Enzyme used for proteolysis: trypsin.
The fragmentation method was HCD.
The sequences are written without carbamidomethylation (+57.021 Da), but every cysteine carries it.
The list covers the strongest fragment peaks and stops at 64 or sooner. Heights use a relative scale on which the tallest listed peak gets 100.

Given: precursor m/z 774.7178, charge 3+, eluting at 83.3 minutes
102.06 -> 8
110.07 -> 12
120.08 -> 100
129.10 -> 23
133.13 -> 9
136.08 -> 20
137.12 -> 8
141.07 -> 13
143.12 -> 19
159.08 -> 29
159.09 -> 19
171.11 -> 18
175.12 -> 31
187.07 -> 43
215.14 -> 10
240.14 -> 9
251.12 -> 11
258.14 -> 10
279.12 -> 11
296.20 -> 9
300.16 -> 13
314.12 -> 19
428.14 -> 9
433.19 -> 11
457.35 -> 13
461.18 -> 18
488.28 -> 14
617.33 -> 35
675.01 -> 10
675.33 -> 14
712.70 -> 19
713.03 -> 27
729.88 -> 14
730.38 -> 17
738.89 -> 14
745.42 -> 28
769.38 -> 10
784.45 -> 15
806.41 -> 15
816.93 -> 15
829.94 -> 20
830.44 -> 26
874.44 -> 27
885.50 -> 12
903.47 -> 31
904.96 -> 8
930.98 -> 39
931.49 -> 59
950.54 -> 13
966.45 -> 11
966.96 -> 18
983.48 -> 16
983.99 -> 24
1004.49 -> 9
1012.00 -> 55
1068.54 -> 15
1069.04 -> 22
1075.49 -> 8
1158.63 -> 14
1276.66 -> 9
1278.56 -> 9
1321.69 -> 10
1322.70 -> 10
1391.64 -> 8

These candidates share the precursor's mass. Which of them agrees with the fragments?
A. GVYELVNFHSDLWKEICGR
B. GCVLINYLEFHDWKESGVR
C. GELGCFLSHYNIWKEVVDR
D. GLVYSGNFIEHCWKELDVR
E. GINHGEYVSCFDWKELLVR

C - GELGCFLSHYNIWKEVVDR.

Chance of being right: 99%
Peak assignments: 175.12 y1, 488.28 y4, 617.33 y5, 745.42 y6, 1158.63 y9, 1321.69 y10, 729.88 y11²⁺, 829.94 y13²⁺, 903.47 y14²⁺, 983.48 y15²⁺, 1012.00 y16²⁺, 1068.54 y17²⁺, 712.70 y17³⁺, 187.07 b2, 300.16 b3, 1278.56 b11, 1391.64 b12, 159.08 a2, 143.12 internal LG-CO, 171.11 internal LG, 240.14 internal KE-H2O, 258.14 internal KE, 102.06 immonium E, 110.07 immonium H, 120.08 immonium F, 136.08 immonium Y, 159.09 immonium W, 713.03 y17³⁺ 13C, 730.38 y11²⁺ 13C, 830.44 y13²⁺ 13C, 983.99 y15²⁺ 13C, 1069.04 y17²⁺ 13C, 1322.70 y10 13C